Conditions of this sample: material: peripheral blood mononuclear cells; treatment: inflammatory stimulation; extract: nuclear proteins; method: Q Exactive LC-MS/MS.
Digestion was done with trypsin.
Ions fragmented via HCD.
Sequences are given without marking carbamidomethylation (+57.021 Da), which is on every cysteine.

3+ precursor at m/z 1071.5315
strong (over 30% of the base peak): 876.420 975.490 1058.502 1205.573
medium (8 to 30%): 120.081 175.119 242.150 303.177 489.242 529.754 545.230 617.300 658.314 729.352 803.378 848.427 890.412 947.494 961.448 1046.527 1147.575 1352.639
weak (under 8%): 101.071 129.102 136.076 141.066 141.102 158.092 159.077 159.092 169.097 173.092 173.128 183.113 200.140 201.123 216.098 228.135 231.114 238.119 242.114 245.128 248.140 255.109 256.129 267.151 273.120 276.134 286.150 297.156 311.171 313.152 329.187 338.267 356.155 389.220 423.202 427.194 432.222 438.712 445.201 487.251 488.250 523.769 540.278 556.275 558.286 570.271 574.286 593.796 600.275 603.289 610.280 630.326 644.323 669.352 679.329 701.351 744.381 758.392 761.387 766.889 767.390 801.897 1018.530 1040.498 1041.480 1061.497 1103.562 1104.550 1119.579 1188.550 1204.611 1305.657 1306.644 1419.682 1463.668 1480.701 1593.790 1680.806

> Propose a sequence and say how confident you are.
DGRSEIAFVATGTNLSLQFFPASWQGEQR
Chance of being right: 99%
Not ruled out: none close

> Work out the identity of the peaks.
{"101.071": "imm(Q)", "120.081": "imm(F)", "141.066": "int TG-18", "141.102": "int PA-28", "158.092": "y1-17", "159.077": "int TG", "159.092": "imm(W)", "169.097": "int PA", "173.092": "int AT", "173.128": "int LS-28", "175.119": "y1", "183.113": "int LS-18", "200.140": "int NL-28", "201.123": "int LS", "216.098": "int TN", "228.135": "int NL", "238.119": "int PAS-18", "242.150": "int LQ", "245.128": "y4^2", "248.140": "int QF-28", "256.129": "int PAS", "273.120": "b5^2", "276.134": "int QF", "286.150": "y2-17", "303.177": "y2", "389.220": "int LQF", "423.202": "int QFF", "432.222": "y3", "438.712": "b8^2", "488.250": "b9^2", "489.242": "y4", "523.769": "b10^2", "529.754": "y9^2", "545.230": "b5", "570.271": "int PASWQ", "574.286": "b11^2", "593.796": "b12-18^2", "600.275": "y5-17", "603.289": "y10^2", "617.300": "y5", "644.323": "b13-18^2", "658.314": "b6", "701.351": "b14-18^2", "729.352": "b7", "766.889": "b15^2", "767.390": "b15^2 iso1", "801.897": "b16-17^2", "803.378": "y6", "848.427": "a8", "876.420": "b8", "890.412": "y7", "947.494": "a9", "961.448": "y8", "975.490": "b9", "1018.530": "a10", "1040.498": "y9-18", "1041.480": "y9-17", "1046.527": "b10", "1058.502": "y9", "1119.579": "a11", "1147.575": "b11", "1188.550": "y10-17", "1204.611": "b12", "1205.573": "y10", "1305.657": "b13", "1352.639": "y11", "1419.682": "b14", "1463.668": "y12-17", "1480.701": "y12", "1593.790": "y13", "1680.806": "y14"}

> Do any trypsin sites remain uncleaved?
No cut occurred after R3, so the count is 1.